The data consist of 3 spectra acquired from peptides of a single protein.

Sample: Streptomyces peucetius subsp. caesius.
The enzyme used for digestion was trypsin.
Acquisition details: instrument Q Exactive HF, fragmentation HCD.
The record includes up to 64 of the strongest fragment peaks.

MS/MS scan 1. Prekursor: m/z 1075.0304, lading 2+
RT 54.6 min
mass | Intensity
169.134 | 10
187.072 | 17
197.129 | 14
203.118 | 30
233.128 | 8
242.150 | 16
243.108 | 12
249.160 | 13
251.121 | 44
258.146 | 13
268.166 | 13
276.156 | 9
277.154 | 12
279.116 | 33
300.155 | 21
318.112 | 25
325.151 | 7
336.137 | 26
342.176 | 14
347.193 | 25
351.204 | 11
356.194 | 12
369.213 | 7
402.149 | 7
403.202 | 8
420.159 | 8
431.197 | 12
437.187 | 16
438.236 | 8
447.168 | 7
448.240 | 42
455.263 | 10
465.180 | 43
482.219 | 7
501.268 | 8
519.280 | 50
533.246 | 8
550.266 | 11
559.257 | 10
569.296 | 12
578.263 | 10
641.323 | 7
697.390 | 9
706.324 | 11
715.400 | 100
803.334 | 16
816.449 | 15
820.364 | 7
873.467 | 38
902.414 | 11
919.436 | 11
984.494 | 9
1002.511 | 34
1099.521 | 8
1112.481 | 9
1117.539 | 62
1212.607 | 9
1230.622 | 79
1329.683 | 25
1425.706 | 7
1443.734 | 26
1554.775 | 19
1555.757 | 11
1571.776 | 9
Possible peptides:
- FMGEIQNVIDEGTPVATAEK - confident
What each peak is: int PV-28 (169.134), int GE (187.072), int PV (197.129), int IQ (242.150), int QN (243.108), a(2) (251.121), y(2)-18 (258.146), int PVA (268.166), y(2) (276.156), b(2) (279.116), int GEI (300.155), int MGE (318.112), b(3) (336.137), int QNV (342.176), y(3) (347.193), int IQN (356.194), int TPVA (369.213), int MGEI (431.197), a(4) (437.187), b(4)-18 (447.168), y(4) (448.240), int IQNV (455.263), b(4) (465.180), y(5)-18 (501.268), y(5) (519.280), y(11)-18^2 (550.266), int PVATAE (569.296), b(5) (578.263), y(7)-18 (697.390), b(6) (706.324), y(7) (715.400), b(7)-17 (803.334), y(8) (816.449), b(7) (820.364), y(9) (873.467), b(8)-17 (902.414), b(8) (919.436), y(10)-18 (984.494), y(10) (1002.511), y(11)-18 (1099.521), y(11) (1117.539), y(12)-18 (1212.607), y(12) (1230.622), y(13) (1329.683), y(14) (1443.734), y(15)-17 (1554.775)

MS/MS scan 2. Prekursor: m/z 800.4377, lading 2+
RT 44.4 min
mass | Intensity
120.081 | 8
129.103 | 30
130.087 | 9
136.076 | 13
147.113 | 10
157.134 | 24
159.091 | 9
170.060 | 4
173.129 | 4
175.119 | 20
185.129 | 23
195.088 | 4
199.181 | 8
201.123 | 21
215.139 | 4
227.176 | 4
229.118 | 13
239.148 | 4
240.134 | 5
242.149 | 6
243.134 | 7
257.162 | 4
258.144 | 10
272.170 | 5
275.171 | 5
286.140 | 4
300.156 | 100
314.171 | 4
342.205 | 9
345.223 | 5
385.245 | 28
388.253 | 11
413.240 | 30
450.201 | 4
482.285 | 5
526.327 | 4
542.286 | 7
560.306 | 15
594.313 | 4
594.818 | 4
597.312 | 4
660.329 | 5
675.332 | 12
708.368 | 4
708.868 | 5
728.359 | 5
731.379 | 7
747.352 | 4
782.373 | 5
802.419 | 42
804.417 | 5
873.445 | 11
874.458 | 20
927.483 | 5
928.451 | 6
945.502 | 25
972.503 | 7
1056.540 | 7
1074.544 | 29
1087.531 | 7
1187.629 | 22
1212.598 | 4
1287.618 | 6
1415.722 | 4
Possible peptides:
- ALDIIEAAKDGDLQK - confident
What each peak is: y(1)-18 (129.103), y(1)-17 (130.087), y(1) (147.113), a(2) (157.134), b(2) (185.129), int II-28 (199.181), int LD-28 (201.123), int IE-28 (215.139), int II (227.176), int LD (229.118), int LQ (242.149), int IE (243.134), y(2)-18 (257.162), y(2)-17 (258.144), y(2) (275.171), int GDL (286.140), b(3) (300.156), int IEA (314.171), int LDI (342.205), a(4) (385.245), y(3) (388.253), b(4) (413.240), b(5) (526.327), y(5) (560.306), y(11)^2 (594.313), y(11)^2+i (594.818), y(6) (675.332), y(13)^2 (708.368), y(13)^2+i (708.868), y(8) (874.458), y(9)-18 (927.483), y(9) (945.502), y(10)-18 (1056.540), y(10) (1074.544), y(11) (1187.629)

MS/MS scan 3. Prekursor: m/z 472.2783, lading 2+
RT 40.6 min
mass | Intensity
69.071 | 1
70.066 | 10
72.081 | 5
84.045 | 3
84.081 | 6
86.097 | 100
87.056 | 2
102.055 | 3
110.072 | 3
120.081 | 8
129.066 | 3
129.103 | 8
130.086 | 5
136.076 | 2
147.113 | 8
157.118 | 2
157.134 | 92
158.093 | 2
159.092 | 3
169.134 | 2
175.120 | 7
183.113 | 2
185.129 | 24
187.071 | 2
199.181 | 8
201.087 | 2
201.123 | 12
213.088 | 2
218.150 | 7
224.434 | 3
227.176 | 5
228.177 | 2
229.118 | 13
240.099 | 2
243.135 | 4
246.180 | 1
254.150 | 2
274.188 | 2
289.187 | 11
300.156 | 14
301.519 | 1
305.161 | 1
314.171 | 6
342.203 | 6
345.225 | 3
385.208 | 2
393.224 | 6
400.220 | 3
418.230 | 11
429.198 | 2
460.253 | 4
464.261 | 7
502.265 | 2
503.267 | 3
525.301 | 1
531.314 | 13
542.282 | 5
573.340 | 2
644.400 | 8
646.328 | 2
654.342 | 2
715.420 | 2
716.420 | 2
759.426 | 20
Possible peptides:
- ALDIIEAAK - confident
What each peak is: Imm-E-18 (84.045), Imm-K-17 (84.081), Imm-L/I (86.097), Imm-E (102.055), y(1)-18 (129.103), y(1)-17 (130.086), y(1) (147.113), a(2) (157.134), b(2) (185.129), int II-28 (199.181), int EA (201.087), y(2)-17 (201.123), y(2) (218.150), int II (227.176), int II+i (228.177), int LD (229.118), int IE (243.135), y(3) (289.187), b(3) (300.156), int IEA (314.171), int LDI (342.203), int IEAA (385.208), y(4)-18 (400.220), y(4) (418.230), y(5) (531.314), y(6) (644.400), y(7) (759.426)

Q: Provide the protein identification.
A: 3-hydroxyacyl-CoA dehydrogenase NAD-binding domain-containing protein (OGH68_29135, A0ABY6IHF2).

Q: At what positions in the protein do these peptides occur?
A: ALDIIEAAK (277-285), ALDIIEAAKDGDLQK (277-291), FMGEIQNVIDEGTPVATAEK (533-552).

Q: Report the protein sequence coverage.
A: A total of 35 of 709 residues (5%).